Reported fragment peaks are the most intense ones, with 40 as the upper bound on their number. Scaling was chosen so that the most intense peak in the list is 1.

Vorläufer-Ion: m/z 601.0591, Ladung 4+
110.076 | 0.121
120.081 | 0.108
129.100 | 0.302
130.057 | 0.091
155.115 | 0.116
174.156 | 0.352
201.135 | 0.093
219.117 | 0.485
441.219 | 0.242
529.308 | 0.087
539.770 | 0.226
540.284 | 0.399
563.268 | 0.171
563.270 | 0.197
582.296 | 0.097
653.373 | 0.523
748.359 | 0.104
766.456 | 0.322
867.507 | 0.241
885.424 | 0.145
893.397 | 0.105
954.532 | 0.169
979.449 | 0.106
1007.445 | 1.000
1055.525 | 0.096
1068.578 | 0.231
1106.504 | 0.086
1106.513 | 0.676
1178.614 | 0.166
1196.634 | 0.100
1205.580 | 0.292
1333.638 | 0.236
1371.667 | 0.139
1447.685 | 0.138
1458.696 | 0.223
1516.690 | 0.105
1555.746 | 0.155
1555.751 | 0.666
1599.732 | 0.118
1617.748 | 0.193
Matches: {"HRGPDWSGNVVQNSTILVHER": "almost certain, 99%"}
Modified residues: none
Formula: C103H161N35O32
Precursor mass error: +1.1 ppm
Neutral mass: 2400.207 Da
Residues the ladder does not order: H1-D5, W6-G8, H19-R21
Fragment ions: 441.219 [y_3 +HER]; 540.284 [y_4 +V]; 653.373 [y_5 +L]; 766.456 [y_6 +I]; 867.507 [y_7 +T]; 954.532 [y_8 +S]; 1068.578 [y_9 +N]; 1196.634 [y_10 +Q]; 563.268 [b_5]; 893.397 [b_8 +WSG]; 1007.445 [b_9 +N]; 1106.513 [b_10 +V]; 1205.580 [b_11 +V]; 1333.638 [b_12 +Q]; 1447.685 [b_13 +N]; 1178.614 [y_10-18]; 1516.690 [b_14-18]; 1617.748 [b_15-18]; 979.449 [a_9]

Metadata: Digest: trypsin.